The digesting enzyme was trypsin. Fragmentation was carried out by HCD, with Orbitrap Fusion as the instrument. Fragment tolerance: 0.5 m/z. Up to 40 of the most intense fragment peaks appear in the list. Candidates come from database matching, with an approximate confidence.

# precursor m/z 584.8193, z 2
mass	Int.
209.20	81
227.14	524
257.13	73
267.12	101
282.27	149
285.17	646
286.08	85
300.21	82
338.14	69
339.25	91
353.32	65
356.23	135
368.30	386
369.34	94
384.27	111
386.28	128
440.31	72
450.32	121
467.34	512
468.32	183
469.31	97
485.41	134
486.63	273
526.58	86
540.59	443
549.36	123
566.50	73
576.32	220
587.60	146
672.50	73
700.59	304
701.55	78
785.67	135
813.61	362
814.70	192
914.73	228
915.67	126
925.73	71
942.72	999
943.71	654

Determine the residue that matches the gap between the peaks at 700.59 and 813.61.
The spacing of 113.02 matches leucine or isoleucine (L/I), whose residue mass is 113.08.

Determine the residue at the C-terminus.
A, that is, alanine.

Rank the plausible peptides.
{"RITDTILEHA": "near certain"}

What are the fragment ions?
209.20 -> y(2)-H2O, 227.14 -> y(2), 338.14 -> y(3)-H2O, 353.32 -> b(3)-H2O, 356.23 -> y(3), 450.32 -> y(8)++, 486.63 -> b(4), 540.59 -> b(9)++, 587.60 -> b(5), 672.50 -> a(6), 700.59 -> b(6), 701.55 -> b(6) isotope, 785.67 -> a(7), 813.61 -> b(7), 814.70 -> b(7) isotope, 914.73 -> a(8), 925.73 -> b(8)-NH3, 942.72 -> b(8), 943.71 -> b(8) isotope

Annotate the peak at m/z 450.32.
m/z 450.32 is due to y(8)++, that is, the last 8 residues (TDTILEHA), charge 2+.